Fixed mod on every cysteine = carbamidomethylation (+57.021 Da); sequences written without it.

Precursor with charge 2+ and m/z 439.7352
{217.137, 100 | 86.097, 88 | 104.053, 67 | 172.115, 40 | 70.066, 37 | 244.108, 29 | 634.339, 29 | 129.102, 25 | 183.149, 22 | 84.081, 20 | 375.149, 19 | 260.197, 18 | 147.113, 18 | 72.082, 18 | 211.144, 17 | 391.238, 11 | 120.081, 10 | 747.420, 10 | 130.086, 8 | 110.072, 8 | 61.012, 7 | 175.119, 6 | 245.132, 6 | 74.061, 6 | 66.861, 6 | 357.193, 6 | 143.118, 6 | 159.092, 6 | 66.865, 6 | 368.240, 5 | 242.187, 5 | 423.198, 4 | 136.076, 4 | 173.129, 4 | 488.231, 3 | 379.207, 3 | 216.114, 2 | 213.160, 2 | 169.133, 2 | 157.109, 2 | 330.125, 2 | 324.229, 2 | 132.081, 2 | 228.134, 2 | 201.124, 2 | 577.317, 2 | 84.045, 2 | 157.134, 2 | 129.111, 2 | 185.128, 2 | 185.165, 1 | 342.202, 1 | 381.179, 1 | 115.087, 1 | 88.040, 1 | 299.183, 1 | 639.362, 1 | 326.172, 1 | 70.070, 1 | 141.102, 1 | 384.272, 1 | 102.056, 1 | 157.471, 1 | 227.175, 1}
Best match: MIGWMLK, 0.99
Formula: C41H67N9O8S2; Calculated mass: 877.4554 Da; Intensity explained: 65%; Bonds covered: 6 of 6; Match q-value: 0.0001; Taxon: Myxococcus xanthus; Observed mass: 877.456 Da
Annotated peaks: 84.081 Imm-K-NH3, 86.097 Imm-L/I, 104.053 Imm-M, 129.102 y1-H2O, 130.086 y1-NH3, 147.113 y1, 159.092 Imm-W, 216.114 int GW-CO, 217.137 a2, 242.187 y2-H2O, 244.108 int GW, 245.132 b2, 260.197 y2, 357.193 int IGW, 375.149 int GWM, 391.238 y3, 488.231 b4, 577.317 y4, 634.339 y5, 747.420 y6

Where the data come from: Sampled organism(s): Myxococcus xanthus DK 1622. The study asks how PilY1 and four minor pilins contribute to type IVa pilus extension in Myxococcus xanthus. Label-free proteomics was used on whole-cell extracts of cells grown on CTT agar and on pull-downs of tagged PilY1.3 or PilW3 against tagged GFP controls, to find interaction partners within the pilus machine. Experimental condition: strain: DK1622 derivative. The sample was digested using trypsin. Spectra were acquired on Q Exactive.